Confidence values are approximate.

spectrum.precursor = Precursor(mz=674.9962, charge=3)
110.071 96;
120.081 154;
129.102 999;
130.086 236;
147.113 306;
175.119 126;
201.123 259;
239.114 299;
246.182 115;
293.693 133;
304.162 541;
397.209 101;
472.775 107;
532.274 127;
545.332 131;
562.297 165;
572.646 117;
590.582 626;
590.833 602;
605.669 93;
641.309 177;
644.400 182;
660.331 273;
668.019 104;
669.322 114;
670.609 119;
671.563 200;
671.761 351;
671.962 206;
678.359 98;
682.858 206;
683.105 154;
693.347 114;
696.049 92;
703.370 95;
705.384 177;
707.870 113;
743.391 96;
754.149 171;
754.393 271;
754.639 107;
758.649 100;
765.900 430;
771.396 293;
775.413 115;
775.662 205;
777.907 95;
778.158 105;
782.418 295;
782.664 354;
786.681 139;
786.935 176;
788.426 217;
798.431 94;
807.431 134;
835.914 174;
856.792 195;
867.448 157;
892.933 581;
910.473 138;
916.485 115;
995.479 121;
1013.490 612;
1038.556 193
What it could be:
#1 THNEGVFDAYTSDIRAAR 90%
Modifications: none; Elemental formula: C86H131N27O30; Mass error: +5.6 ppm; Share of listed intensity explained: 18%; Cleavages seen: 8 of 17; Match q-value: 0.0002; From protein: Formate acetyltransferase (Amuc_1543, B2ULH7); Location: 150-167
Peak labels: y(16)(2+) at 892.93, b(2) at 239.11, y(14)(2+) at 771.40, y(17)(3+) at 641.31, y(15)(2+) at 835.91, y(10)(2+) at 562.30, Imm-F at 120.08, y(5)(2+) at 293.69, y(1) at 175.12, parent-NH3(3+) at 669.32, y(12)(2+) at 693.35, Imm-H at 110.07

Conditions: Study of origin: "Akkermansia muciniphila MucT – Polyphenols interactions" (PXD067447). The sample derives from Akkermansia muciniphila ATCC BAA-835. Proteins were digested with trypsin. Fragmentation was carried out by HCD, with Orbitrap Exploris 480 as the instrument.